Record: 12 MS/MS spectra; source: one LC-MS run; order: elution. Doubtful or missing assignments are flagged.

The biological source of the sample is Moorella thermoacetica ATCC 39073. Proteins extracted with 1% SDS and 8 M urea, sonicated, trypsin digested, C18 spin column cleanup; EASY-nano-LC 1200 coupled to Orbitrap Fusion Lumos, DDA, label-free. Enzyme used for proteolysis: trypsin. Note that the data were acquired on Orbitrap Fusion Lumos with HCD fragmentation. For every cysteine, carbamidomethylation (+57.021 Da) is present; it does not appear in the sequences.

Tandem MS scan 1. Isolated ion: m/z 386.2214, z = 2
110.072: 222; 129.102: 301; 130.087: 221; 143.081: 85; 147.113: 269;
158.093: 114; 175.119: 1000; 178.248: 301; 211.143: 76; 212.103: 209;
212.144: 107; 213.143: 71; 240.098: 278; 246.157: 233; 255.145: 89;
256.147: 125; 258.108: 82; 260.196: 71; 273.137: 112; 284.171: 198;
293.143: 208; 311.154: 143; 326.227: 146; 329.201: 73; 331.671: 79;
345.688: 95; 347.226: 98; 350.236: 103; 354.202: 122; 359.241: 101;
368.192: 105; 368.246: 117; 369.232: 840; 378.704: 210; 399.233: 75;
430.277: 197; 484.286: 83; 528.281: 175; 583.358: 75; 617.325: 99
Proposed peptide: STVHSLK
Assignment confidence: highly likely
Theoretical neutral mass: 770.4287 Da
Protein match: Helicase-like protein (Moth_0640, Q2RKS1)
Taxon: Moorella thermoacetica
Annotation: 110.072: imm(H), 129.102: y1-18, 130.087: y1-17, 147.113: y1, 260.196: y2, 347.226: y3, 484.286: y4, 583.358: y5

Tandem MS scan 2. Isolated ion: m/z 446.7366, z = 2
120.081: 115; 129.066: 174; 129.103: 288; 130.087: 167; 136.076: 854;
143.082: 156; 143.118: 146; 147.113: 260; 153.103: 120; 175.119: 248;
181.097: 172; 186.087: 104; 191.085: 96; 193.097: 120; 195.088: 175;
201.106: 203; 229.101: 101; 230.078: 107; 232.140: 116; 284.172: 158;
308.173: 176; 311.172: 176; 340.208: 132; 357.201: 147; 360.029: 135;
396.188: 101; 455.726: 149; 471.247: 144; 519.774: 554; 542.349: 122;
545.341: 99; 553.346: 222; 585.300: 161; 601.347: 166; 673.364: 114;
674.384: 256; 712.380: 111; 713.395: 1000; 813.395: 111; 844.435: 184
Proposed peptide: YQGHIFK
Assignment confidence: about even
Annotation: 120.081: imm(F), 129.103: y1-18, 130.087: y1-17, 136.076: imm(Y), 147.113: y1, 308.173: int(GHI), 601.347: y5, 712.380: y6-17

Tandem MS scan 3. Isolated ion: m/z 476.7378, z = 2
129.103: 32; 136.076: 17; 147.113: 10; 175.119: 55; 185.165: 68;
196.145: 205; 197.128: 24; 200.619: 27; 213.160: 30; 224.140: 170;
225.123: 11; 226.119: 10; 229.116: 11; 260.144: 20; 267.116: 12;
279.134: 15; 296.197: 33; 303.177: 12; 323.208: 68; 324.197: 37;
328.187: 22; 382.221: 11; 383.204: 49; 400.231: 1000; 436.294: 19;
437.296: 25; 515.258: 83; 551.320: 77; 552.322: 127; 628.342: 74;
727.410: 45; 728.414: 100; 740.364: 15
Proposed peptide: not identified

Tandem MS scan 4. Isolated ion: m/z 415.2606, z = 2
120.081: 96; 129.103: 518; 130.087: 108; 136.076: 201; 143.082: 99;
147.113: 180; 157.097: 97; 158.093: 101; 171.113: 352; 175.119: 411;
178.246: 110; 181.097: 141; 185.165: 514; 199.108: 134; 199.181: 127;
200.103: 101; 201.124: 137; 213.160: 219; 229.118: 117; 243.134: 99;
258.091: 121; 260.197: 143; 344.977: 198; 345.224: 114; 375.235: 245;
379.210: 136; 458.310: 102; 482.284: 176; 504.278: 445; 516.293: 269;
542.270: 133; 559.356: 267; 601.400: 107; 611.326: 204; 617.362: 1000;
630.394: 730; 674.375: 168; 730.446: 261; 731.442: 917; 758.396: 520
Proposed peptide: VLIEISR
Assignment confidence: highly likely
Theoretical neutral mass: 828.5069 Da
Annotation: 158.093: y1-17, 175.119: y1, 185.165: a2, 213.160: b2, 375.235: y3, 504.278: y4, 617.362: y5, 730.446: y6

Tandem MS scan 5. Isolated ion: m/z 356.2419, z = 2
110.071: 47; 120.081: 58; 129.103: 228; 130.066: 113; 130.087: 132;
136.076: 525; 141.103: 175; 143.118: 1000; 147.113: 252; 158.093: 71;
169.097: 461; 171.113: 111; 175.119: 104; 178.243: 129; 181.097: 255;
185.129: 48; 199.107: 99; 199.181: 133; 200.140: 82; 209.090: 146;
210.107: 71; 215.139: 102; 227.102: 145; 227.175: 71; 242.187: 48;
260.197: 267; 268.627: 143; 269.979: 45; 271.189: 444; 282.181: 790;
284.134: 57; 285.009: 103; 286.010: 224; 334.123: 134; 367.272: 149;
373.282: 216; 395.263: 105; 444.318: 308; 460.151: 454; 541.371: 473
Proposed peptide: GLPALLK
Assignment confidence: highly likely
Theoretical neutral mass: 710.4691 Da
Annotation: 129.103: y1-18, 130.087: y1-17, 143.118: a2, 147.113: y1, 171.113: b2, 242.187: y2-18, 260.197: y2, 271.189: y5^2, 282.181: int(LPA), 373.282: y3, 395.263: int(LPAL), 444.318: y4, 541.371: y5

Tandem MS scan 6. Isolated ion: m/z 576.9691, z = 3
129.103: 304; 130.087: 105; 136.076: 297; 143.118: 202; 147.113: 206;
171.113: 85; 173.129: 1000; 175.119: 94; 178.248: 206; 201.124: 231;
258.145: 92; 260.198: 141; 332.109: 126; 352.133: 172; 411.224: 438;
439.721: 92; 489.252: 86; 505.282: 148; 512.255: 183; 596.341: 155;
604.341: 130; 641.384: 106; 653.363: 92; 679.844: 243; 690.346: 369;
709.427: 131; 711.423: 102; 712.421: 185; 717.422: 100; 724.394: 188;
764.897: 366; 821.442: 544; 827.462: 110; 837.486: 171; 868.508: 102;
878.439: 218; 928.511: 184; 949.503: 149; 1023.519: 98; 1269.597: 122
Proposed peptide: no confident match

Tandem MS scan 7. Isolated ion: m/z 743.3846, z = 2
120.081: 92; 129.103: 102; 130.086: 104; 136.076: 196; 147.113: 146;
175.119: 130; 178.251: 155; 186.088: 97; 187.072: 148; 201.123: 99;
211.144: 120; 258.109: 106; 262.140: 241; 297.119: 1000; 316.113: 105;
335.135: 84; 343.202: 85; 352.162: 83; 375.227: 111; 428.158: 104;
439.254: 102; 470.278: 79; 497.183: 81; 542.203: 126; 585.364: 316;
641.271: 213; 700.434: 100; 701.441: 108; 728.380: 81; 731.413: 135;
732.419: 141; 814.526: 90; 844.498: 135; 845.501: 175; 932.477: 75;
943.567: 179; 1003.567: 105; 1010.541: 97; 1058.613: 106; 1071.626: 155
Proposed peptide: no reliable match

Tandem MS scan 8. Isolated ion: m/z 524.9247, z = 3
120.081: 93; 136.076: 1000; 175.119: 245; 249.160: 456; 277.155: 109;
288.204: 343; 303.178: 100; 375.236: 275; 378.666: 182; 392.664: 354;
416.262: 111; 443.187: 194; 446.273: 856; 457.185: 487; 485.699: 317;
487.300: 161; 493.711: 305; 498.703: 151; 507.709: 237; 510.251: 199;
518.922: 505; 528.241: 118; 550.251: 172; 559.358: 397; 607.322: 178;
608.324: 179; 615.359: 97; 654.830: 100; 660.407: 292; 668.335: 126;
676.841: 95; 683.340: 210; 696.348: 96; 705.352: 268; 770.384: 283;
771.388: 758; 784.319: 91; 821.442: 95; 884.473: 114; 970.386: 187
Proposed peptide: no confident match

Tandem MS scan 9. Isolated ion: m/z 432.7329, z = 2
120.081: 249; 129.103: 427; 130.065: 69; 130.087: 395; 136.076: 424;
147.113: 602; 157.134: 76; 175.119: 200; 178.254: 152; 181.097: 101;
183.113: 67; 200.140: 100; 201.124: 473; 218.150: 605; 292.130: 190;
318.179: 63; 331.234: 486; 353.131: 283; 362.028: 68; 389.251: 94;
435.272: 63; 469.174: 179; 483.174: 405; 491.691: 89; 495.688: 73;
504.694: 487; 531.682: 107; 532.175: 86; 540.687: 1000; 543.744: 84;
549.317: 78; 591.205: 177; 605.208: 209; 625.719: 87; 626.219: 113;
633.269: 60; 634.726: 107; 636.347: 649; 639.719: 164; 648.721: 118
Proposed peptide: SLDNIFR
Assignment confidence: about even
Annotation: 120.081: imm(F), 175.119: y1, 183.113: b2-18, 201.124: b2, 435.272: y3, 549.317: y4

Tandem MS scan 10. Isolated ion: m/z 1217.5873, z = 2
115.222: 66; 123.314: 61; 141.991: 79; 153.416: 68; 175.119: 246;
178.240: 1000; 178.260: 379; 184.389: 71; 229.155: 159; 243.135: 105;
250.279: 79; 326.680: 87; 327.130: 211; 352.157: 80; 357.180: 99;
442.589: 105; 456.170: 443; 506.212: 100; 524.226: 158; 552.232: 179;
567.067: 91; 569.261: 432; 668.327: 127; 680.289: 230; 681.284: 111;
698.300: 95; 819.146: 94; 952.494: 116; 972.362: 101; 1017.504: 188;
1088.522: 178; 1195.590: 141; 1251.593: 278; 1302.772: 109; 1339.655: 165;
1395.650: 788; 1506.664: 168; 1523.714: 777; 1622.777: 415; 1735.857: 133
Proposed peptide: none found

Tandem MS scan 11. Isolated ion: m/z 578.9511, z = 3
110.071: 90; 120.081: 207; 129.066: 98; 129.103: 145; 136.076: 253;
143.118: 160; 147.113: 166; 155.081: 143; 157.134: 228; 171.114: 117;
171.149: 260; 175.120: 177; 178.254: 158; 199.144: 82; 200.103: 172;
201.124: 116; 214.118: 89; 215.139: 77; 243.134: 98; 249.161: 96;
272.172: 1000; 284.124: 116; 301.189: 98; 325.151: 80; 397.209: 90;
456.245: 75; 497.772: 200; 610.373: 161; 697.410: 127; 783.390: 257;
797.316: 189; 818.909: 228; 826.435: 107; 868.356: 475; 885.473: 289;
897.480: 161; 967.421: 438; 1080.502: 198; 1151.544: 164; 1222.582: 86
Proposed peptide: no peptide assigned

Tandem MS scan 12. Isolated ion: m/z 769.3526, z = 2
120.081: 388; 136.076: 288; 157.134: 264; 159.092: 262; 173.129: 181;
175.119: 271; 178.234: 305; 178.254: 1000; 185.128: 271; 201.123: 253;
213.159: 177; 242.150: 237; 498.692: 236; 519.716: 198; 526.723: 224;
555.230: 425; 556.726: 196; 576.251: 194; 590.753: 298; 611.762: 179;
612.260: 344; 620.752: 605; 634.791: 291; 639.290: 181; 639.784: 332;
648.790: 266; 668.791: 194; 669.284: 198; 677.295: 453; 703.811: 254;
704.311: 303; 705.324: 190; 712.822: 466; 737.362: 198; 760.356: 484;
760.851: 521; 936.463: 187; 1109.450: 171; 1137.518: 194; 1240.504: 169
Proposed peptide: no confident match